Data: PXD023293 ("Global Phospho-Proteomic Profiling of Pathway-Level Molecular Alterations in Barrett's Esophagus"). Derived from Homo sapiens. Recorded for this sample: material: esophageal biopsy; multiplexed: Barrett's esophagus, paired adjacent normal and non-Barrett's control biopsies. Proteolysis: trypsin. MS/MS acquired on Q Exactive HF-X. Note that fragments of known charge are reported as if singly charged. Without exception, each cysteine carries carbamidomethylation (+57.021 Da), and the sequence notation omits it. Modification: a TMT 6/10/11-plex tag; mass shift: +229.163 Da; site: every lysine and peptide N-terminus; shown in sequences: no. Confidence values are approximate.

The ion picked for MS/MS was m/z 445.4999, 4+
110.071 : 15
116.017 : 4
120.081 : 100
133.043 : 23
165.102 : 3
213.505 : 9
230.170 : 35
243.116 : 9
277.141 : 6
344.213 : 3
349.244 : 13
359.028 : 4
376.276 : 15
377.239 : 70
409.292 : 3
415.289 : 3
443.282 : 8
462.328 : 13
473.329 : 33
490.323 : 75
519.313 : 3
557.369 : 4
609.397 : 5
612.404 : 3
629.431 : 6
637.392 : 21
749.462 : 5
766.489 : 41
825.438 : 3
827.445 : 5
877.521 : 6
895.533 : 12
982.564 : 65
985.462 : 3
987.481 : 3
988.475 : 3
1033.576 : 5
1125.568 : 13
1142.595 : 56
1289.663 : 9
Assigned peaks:
376.276  y1
473.329  y2
629.431  y3
766.489  y4
895.533  y5
982.564  y6
1142.595  y7
1289.663  y8
377.239  b1
490.323  b2
637.392  b3
612.404  y3-NH3
749.462  y4-NH3
877.521  y5-H2O
1125.568  y7-NH3
349.244  a1
462.328  a2
609.397  a3
110.071  immonium H
120.081  immonium F
133.043  immonium C(cam)
230.170  tag ion
Suggested sequence: FLFCSEHRPK
Assignment confidence: 0.99
Formula: C76[13C]8H129N19[15N]2O19S | Order not shown by the fragments: none